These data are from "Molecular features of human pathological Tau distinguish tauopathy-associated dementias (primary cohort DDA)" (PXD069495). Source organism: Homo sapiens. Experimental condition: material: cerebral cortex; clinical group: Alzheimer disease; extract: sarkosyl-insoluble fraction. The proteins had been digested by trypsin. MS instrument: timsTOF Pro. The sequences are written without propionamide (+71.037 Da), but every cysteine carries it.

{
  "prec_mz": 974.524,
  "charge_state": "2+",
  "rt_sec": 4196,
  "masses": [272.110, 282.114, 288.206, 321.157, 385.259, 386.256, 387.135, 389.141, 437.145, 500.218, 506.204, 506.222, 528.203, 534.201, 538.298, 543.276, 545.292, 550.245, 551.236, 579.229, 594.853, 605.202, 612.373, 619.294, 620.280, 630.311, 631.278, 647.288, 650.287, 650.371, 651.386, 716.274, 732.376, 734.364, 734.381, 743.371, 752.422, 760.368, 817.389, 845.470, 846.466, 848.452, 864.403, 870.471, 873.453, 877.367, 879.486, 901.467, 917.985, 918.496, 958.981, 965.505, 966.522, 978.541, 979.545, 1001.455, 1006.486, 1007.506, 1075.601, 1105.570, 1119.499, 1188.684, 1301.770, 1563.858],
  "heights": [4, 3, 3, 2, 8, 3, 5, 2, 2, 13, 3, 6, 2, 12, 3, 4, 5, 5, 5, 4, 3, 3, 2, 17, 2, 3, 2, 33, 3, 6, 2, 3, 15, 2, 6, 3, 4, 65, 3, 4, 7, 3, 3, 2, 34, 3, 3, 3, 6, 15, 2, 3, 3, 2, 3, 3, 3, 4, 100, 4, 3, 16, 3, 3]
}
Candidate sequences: {"IPCDFLIPVQTQHPIR": 0.99}
PTMs: only the fixed ones
Molecular formula: C89H142N24O23S
Monoisotopic mass: 1947.0400 Da
Matched intensity: 70%
Cleavages seen: 11 of 15
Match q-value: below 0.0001
Source protein: Glucose-6-phosphate isomerase (GPI, P06744)
Protein's organism: Homo sapiens
Observed mass: 1947.033 Da
Specificity: one end was not made by the enzyme
Residues whose order the peaks leave open: P2-C3, Q10-T11, Q12-H13, I15-R16
Marked peaks:
288.21	y2
385.26	y3
387.14	PCD internal
500.22	b4
534.20	PCDF internal
538.30	y9++
594.85	y10++
619.29	a5
647.29	b5
650.37	y5
651.39	y11++
732.38	a6
760.37	b6
873.45	b7
879.49	y7
917.99	y15++
978.54	y8
979.55	y8 M+1
1075.60	y9
1188.68	y10
1301.77	y11
1563.86	y13